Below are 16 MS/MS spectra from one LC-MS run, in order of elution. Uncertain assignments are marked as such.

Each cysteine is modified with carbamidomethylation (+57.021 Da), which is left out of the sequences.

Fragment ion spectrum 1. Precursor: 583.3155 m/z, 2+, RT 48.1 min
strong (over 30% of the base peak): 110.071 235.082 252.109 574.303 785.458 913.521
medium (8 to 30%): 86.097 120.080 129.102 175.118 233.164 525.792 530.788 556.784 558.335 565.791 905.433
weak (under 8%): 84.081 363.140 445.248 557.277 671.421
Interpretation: NHQNLIQAAR picked at isotope +1 (very high, 99%)
Explained intensity: 76%
Backbone bonds with an ion: 7 of 9
Protein's organism: Pseudomonas putida
Order not shown by the fragments: Q7-A9
Peak labels: y1+ (175.118); y4+ (445.248); y5+ (558.335); y6+ (671.421); y7+ (785.458); y8+ (913.521); y9++ (525.792); b2+ (252.109); b2-NH3+ (235.082); b3-NH3+ (363.140); p-NH3++ (574.303); immonium L/I (86.097); immonium H (110.071)

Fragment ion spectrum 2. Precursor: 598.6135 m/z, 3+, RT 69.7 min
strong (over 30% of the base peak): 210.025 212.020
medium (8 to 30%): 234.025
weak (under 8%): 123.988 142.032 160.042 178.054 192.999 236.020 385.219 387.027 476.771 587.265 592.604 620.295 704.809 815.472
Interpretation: RLDERDSWDTETGGR picked at isotope +1 (low, 60%)
Peak labels: y6+ (620.295); y12++ (704.809); b3+ (385.219); b9++ (587.265); p-NH3+++ (592.604)

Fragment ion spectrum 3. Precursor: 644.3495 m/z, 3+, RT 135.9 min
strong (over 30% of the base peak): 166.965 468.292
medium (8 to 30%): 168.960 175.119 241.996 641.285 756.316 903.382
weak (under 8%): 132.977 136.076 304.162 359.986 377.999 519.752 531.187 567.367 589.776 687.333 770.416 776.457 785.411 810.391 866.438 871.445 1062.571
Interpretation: VTRLENGPPVGYPVQFR picked at isotope +2 (moderate, 80%)
Peak labels: y1+ (175.119); y7+ (866.438); y9+ (1062.571); b7+ (770.416); immonium Y (136.076)

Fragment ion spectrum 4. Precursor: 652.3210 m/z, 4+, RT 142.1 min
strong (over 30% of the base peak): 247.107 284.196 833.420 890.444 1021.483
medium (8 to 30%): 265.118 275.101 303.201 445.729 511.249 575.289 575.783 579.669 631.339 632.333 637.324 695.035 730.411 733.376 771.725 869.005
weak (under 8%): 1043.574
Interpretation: EYDDACDPKQAVAVANKVVNDGVK picked at isotope +1 (high, 90%)
Explained intensity: 30%
Backbone bonds with an ion: 8 of 23
Protein's organism: Pseudomonas putida
Order not shown by the fragments: E1-Y2, A5-D7, P8-V14, A15-K17, V19-D21, G22-K24
Peak labels: y3+ (303.201); y6+ (631.339); y7+ (730.411); y10+ (1043.574); y17++ (869.005); y17+++ (579.669); y20+++ (695.035); y21+++ (733.376); y22+++ (771.725); b2-H2O+ (275.101); a2+ (265.118)

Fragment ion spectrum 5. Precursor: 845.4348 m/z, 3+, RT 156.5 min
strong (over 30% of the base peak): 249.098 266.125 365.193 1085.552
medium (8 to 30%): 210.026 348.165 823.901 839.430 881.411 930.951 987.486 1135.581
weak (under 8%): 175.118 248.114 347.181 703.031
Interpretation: QHVPVLVN[Deamidated]EDMVGHKLGEFAGTR (high, 90%)
Mass error: +3.1 ppm
Explained intensity: 92%
Backbone bonds with an ion: 7 of 22
Protein's organism: Pseudomonas putida
Order not shown by the fragments: Q1-H2, P4-V5, E9-T22
Peak labels: y1+ (175.118); y15++ (823.901); y16++ (881.411); y17++ (930.951); y18++ (987.486); y20++ (1085.552); b2+ (266.125); b3+ (365.193); b2-H2O+ (248.114); b2-NH3+ (249.098); b3-H2O+ (347.181); b3-NH3+ (348.165); p-H2O+++ (839.430)

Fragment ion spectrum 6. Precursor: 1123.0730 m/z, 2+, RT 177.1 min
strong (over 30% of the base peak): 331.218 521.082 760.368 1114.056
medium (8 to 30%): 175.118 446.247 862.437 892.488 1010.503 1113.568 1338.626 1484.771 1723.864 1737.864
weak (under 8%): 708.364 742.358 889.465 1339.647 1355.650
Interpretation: VSAGSVFGALPLNVGDQADDRR picked at isotope +1 (low, 60%)
Peak labels: y1+ (175.118); y2+ (331.218); y3+ (446.247); y6+ (760.368); y12+ (1355.650); b10+ (889.465); b16+ (1484.771); y6-H2O+ (742.358); y12-NH3+ (1338.626); p-H2O++ (1113.568); p-NH3++ (1114.056)

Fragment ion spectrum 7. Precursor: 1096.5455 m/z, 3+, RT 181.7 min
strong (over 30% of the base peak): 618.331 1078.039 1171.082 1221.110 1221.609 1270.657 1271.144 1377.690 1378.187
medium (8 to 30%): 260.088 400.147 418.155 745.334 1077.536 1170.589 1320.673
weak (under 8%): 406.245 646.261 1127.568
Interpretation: SASGDIDVVTSVGNLAYFEQQQSAAKPDKMK picked at isotope +3 (moderate, 80%); else SASGDIDVVTSVGN[Deamidated]LAYFEQQQSAAKPDKMK picked at isotope +2 (very low, 5%)
The 1 Da shift has two readings: isotope or deamidation.
Protein's organism: Pseudomonas putida
Peak labels for the leading candidate: y3+ (406.245); y5+ (618.331); y19++ (1077.536); y21++ (1170.589); y22++ (1221.110); y23++ (1270.657); y25++ (1377.690); b5+ (418.155); b7+ (646.261); b8+ (745.334); b5-H2O+ (400.147); int(SGD) (260.088); y19++ iso1 (1078.039); y21++ iso1 (1171.082); y22++ iso1 (1221.609); y25++ iso1 (1378.187)

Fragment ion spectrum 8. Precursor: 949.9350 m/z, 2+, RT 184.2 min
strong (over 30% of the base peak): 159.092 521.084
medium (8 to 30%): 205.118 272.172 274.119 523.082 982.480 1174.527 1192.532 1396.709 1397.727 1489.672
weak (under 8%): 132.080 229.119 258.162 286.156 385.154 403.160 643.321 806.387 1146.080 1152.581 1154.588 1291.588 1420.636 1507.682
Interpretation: EWKAQYGAEEVESWVS picked at isotope +1 (high, 90%)
Explained intensity: 59%
Backbone bonds with an ion: 7 of 15
Protein's organism: Pseudomonas putida
Order not shown by the fragments: E1-Q5, G7-E10, V15-S16
Peak labels: y2+ (205.118); b5+ (643.321); b6+ (806.387); b10+ (1192.532); b11+ (1291.588); b12+ (1420.636); b13+ (1507.682); b10-H2O+ (1174.527); b13-H2O+ (1489.672); int(EV) (229.119); int(WV-CO) (258.162); int(SW) (274.119); int(WV) (286.156); int(ESW-H2O) (385.154); int(ESW) (403.160); immonium W (159.092)

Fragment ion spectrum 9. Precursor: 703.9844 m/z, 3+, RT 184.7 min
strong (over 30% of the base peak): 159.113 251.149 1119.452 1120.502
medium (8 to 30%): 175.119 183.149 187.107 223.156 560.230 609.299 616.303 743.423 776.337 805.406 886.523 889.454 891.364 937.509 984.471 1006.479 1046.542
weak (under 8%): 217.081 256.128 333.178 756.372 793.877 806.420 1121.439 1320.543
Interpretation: SVSAFSPISNPMDCPWGEK picked at isotope +1 (high, 90%)
Explained intensity: 54%
Backbone bonds with an ion: 7 of 18
Protein's organism: Pseudomonas putida
Order not shown by the fragments: S1-V2, S3-I8, S9-N10, P11-M12, P15-W16, G17-K19
Peak labels: y3+ (333.178); y5+ (616.303); y6+ (776.337); y7+ (891.364); y9+ (1119.452); y9++ (560.230); y11+ (1320.543); b2+ (187.107); b3-H2O+ (256.128); a2+ (159.113)

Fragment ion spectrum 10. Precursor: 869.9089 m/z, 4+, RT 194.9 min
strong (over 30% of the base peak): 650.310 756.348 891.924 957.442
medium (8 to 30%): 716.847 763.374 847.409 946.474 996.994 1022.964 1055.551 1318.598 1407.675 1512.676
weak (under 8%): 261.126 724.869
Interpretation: RVFPDMTVEENLMMGTIPIGDKHADEDMQR picked at isotope +1 (low, 60%)
Peak labels: y13++ (756.348); y16++ (891.924); y17++ (957.442); y18++ (1022.964); b7+ (847.409); b8+ (946.474); b11+ (1318.598); b27-H2O++ (1512.676)

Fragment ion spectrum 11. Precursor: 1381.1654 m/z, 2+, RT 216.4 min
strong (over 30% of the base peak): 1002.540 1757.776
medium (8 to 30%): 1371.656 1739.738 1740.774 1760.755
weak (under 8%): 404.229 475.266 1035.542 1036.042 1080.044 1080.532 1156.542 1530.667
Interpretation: EATANDGLDELREDLDPPGYLAWAK picked at isotope +2 (low, 60%)
Peak labels: y3+ (404.229); y4+ (475.266); y9+ (1002.540); b16+ (1757.776); b16-H2O+ (1739.738); b16-NH3+ (1740.774); p-NH3++ (1371.656)

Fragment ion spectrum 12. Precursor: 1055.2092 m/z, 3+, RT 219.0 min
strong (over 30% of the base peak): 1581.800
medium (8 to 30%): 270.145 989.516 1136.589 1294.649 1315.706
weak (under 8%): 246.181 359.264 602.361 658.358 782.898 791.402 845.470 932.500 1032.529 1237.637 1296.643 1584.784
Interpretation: VFREVCPKVAELIGEHLQEN[Deamidated]GLQPGDVK picked at isotope +1 (low, 55%)
Peak labels: y14++ (782.898); b6+ (791.402); b11+ (1315.706); b11++ (658.358)

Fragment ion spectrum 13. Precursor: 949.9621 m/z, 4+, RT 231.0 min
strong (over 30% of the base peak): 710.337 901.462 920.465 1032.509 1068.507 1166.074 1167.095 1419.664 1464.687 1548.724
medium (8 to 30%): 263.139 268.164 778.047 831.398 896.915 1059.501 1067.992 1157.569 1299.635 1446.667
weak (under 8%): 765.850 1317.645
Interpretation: LIDFGFHAPTMSFPVAGTLMIEPTESESKEELDR picked at isotope +2 (high, 90%)
Explained intensity: 76%
Backbone bonds with an ion: 9 of 33
Protein's organism: Pseudomonas putida
Order not shown by the fragments: L1-A8, P9-S12, P14-V15, G17-L19, P23-R34
Peak labels: y12+ (1419.664); y12++ (710.337); y13+ (1548.724); y14++ (831.398); y15++ (896.915); y18++ (1032.509); y19++ (1067.992); y21++ (1166.074); b8+ (901.462); b12+ (1317.645); b13+ (1464.687); y13-H2O++ (765.850); y19-NH3++ (1059.501); y21-NH3++ (1157.569); b12-H2O+ (1299.635); b13-H2O+ (1446.667); int(PVA) (268.164)

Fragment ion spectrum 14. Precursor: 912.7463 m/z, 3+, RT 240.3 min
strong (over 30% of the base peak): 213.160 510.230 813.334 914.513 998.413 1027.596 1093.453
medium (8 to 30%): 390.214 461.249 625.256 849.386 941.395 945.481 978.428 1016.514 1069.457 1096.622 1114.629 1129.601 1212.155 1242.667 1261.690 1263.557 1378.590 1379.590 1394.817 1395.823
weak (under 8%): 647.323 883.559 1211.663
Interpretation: LMYEANPMSFIIEQAGGASTN[Deamidated]GYDR (high, 90%)
Mass error: -1.3 ppm
Explained intensity: 30%
Backbone bonds with an ion: 6 of 24
Protein's organism: Pseudomonas putida
Order not shown by the fragments: L1-Q14, G17-A18, S19-T20, G22-R25
Peak labels: y4+ (510.230); y5+ (625.256); y7+ (813.334); y9+ (941.395); y10+ (998.413); y11+ (1069.457)

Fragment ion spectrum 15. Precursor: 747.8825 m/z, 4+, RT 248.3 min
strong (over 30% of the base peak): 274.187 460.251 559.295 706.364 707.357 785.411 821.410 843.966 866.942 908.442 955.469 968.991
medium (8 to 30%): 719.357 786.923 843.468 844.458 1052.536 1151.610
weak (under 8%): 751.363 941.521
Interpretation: AVAACVTPIVSAVGHETDVSISDFVADVR picked at isotope +3 (very low, 30%); else AIAACVTPVVSAVGHETDVSISDFVADVR picked at isotope +3 (very low, 30%)
The fragments do not clearly separate these candidates.
Peak labels for the leading candidate: y2+ (274.187); y4+ (460.251); y7+ (821.410); y8+ (908.442)

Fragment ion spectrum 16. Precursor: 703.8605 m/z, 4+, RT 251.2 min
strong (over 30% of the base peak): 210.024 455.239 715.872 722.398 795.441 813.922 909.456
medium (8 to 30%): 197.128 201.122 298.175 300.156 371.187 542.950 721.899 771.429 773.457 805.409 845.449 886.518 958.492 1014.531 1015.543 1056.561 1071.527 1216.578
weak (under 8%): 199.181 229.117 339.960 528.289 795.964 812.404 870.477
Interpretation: LTGWELANEGIPVTLCADSALAHLMK picked at isotope +2 (low, 60%); else LTAWELANDGIPVTLCADSALAHLMK picked at isotope +2 (very low, 30%)
The fragments do not clearly separate these candidates.
Peak labels for the leading candidate: y4+ (528.289); y8+ (870.477); y10+ (1056.561); y11+ (1216.578); y13++ (715.872); y15++ (813.922); y15+++ (542.950); b10+ (1071.527); y15-NH3++ (805.409); b2-H2O+ (197.128); int(PVT) (298.175); int(EGI) (300.156)

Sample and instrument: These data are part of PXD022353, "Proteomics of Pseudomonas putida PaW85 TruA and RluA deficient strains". The sample analysed here came from Pseudomonas putida KT2440. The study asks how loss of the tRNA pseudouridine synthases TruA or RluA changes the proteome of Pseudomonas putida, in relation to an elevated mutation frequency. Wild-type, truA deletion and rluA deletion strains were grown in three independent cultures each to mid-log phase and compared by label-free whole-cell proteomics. The peptides come from proteins digested with trypsin. Instrument used: LTQ Orbitrap XL.